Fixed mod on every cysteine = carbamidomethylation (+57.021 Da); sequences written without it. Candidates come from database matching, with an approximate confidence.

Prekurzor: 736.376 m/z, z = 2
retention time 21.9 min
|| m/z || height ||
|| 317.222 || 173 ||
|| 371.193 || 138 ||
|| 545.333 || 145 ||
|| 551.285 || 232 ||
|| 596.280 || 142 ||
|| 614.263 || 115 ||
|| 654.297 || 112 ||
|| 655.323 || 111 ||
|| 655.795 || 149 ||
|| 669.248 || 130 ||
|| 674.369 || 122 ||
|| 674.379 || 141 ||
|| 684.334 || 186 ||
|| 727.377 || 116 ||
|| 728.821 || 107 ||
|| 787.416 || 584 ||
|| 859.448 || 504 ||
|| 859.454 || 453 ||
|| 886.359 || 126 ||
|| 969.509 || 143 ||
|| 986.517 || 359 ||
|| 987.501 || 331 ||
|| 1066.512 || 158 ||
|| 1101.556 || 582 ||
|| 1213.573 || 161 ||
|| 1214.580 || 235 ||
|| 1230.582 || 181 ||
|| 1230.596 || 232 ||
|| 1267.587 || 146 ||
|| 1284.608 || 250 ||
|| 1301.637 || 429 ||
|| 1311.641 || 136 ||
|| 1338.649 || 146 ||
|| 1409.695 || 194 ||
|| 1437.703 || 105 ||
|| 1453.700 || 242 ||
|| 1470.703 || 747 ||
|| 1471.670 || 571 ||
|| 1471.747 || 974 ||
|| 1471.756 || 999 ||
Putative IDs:
* AVAENQANEQ(deam)VVAK [probable]
Explained intensity: 44%
Bonds covered: 9 of 13
From protein: DNA-directed RNA polymerase subunit alpha (rpoA, A0A3M7LGB1)
Species: Chryseobacterium nematophagum
Residues the ladder does not order: A1-V2, Q10-V11, V12-K14
Peak labels: {"317.22": "y3+", "371.19": "b4+", "545.33": "y5+", "551.29": "y10++", "674.37": "y6+", "684.33": "b7+", "727.38": "p-H2O++", "859.45": "y8+", "969.51": "y9-H2O+", "987.50": "y9+", "1101.56": "y10+", "1213.57": "y11-NH3+", "1214.58": "y11-NH3+ M+1", "1230.60": "y11+", "1284.61": "y12-NH3+", "1301.64": "y12+", "1471.75": "p+"}

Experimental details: The sample comes from Chryseobacterium nematophagum. enzyme=trypsin. The experiment used timsTOF HT as its mass spectrometer.